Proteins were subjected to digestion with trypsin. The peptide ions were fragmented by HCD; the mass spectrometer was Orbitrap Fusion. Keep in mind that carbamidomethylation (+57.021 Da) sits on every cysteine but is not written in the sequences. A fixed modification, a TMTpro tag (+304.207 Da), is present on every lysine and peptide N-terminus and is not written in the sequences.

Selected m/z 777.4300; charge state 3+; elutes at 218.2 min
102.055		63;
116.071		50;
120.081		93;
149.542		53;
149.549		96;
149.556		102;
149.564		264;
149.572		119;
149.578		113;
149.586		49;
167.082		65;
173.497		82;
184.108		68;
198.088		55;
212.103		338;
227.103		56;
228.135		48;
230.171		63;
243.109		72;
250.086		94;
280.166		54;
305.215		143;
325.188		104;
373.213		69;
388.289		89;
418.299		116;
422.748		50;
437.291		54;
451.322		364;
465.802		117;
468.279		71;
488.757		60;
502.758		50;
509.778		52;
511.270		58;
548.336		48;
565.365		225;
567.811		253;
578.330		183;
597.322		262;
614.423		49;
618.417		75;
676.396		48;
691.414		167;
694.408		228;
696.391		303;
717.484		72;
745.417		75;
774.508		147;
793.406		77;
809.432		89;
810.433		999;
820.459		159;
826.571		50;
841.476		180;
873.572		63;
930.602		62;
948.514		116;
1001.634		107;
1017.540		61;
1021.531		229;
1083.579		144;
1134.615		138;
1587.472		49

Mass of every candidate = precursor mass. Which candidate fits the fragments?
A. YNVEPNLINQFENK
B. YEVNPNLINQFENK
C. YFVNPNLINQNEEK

B.

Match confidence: high, 99%
Interpreted peaks: 451.32 y1, 565.37 y2, 694.41 y3, 841.48 y4, 1083.58 y6, 468.28 b1, 597.32 b2, 696.39 b3, 810.43 b4, 1021.53 b6, 1134.62 b7, 548.34 y2-NH3, 676.40 y3-H2O, 809.43 y11-NH3++, 793.41 b4-NH3, 184.11 int. NP-CO, 212.10 int. NP, 228.14 int. NL, 243.11 int. NQ, 325.19 int. PNL, 102.06 Imm-E, 120.08 Imm-F, 305.22 cleaved tag